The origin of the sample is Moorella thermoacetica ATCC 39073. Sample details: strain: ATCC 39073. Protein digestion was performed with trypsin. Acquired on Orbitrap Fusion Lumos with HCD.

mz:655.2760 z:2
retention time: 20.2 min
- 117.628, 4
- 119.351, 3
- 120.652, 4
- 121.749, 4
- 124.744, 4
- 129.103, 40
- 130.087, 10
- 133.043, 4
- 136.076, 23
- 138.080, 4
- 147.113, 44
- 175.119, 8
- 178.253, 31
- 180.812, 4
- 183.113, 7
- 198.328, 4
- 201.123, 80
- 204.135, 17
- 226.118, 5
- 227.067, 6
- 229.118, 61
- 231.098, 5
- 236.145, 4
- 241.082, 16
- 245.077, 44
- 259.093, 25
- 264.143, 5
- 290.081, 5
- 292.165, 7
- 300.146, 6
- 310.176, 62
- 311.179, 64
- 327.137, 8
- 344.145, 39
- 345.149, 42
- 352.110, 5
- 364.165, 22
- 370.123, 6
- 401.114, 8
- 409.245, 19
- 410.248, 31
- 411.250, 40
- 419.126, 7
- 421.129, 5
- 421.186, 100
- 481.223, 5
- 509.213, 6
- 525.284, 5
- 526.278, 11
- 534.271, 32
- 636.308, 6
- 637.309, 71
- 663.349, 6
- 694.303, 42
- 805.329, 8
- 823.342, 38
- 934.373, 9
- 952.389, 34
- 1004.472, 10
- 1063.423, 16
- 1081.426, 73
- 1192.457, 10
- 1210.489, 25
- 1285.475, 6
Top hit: VEEEEC(+57.02)IGC(+57.02)GK - 99%
PTMs: carbamidomethylation on C6 and carbamidomethylation on C9
Elemental formula: C51H84N14O22S2
Precursor mass error: +3.7 ppm
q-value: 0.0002
Residues the ladder does not order: V1-E2
Matched peaks: 421.186 y_4 | 201.123 a_2 | 1081.426 y_9 | 229.118 b_2 | 147.113 y_1 | 694.303 y_6 | 129.103 y_1-H2O | 823.342 y_7 | 952.389 y_8 | 534.271 y_5 | 259.093 internal EE | 364.165 y_3 | 204.135 y_2 | 1063.423 y_9-H2O | 241.082 internal EE-H2O | 130.087 y_1-NH3 | 1192.457 y_10-H2O | 934.373 y_8-H2O | 805.329 y_7-H2O | 401.114 internal EEC(+57.02)-H2O | 419.126 internal EEC(+57.02) | 290.081 internal EC(+57.02) | 231.098 internal EE-CO | 133.043 imm C(cam)